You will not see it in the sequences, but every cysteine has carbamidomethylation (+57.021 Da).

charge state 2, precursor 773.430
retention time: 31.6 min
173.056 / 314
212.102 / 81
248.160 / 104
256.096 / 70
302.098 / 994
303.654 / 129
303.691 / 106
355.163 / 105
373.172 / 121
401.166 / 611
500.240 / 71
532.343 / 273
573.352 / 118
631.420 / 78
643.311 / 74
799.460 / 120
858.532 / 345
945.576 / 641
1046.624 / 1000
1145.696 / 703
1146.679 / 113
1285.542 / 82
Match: GDEVVTSGGLVGKVTK
Estimated confidence: almost certain
Runners-up: none close
Mods: none
Elemental formula: C66H116N18O24
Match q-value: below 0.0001
Order not shown by the fragments: G1-D2, G8-L10, G12-V14, T15-K16
Explained peaks: 1046.624 is y11, 302.098 is b3, 1145.696 is y12, 945.576 is y10, 401.166 is b4, 858.532 is y9, 173.056 is b2, 532.343 is y5, 373.172 is a4, 573.352 is y12²⁺, 248.160 is y2, 631.420 is y6, 500.240 is b5

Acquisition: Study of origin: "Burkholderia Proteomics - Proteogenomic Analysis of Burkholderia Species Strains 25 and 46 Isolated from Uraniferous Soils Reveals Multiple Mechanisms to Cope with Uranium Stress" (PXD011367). Sample organism: Burkholderia sp. H5.7(2011). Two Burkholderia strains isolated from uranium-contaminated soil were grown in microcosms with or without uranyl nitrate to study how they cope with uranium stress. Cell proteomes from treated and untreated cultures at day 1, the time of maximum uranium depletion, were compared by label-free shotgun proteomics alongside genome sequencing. Experimental condition: strain: SRS-46; genome: SAMN08567954; material: cells; treatment: untreated (no uranium); dose: 0 µM uranium; time: 1 day; medium: 4 M medium with 0.04% yeast extract. The digest was prepared with trypsin. MS used: Q Exactive.